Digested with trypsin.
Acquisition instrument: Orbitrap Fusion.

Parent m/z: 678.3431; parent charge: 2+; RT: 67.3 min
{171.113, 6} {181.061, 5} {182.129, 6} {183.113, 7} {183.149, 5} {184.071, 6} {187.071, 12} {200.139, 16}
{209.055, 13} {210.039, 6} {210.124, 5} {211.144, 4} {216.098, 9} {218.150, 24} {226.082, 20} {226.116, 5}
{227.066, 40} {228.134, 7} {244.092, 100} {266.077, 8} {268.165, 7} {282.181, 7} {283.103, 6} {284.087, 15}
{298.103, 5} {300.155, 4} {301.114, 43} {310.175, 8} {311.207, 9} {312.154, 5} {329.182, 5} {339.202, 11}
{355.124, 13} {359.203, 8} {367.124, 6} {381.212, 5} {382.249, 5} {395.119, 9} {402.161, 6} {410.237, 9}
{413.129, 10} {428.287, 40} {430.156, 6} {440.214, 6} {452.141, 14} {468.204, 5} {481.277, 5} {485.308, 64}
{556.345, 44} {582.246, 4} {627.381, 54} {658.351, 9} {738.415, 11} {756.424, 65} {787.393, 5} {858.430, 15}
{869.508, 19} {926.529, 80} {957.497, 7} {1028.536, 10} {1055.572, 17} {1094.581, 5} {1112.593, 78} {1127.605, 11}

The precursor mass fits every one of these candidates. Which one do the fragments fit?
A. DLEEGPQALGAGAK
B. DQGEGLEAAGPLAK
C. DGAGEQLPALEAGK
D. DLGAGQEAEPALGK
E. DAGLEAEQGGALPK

Answer: B (DQGEGLEAAGPLAK). The counts of b and y ions that match are 1 for A, 13 for B, 6 for C, 1 for D and 5 for E.

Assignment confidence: 99%
Matched peaks: y2 at 218.15 | y4 at 428.29 | y5 at 485.31 | y6 at 556.35 | y7 at 627.38 | y8 at 756.42 | y9 at 869.51 | y10 at 926.53 | y11 at 1055.57 | y12 at 1112.59 | b2 at 244.09 | b3 at 301.11 | b4 at 430.16 | y2-H2O at 200.14 | y8-H2O at 738.42 | y12-H2O at 1094.58 | b2-H2O at 226.08 | b2-NH3 at 227.07 | b3-H2O at 283.10 | b3-NH3 at 284.09 | b4-NH3 at 413.13 | b6-H2O at 582.25 | a2 at 216.10 | a4 at 402.16 | GL internal at 171.11 | PL-CO internal at 183.15 | GE internal at 187.07 | PL internal at 211.14 | AGP internal at 226.12 | GPL internal at 268.17 | PLA internal at 282.18 | EGL internal at 300.16 | AGPL internal at 339.20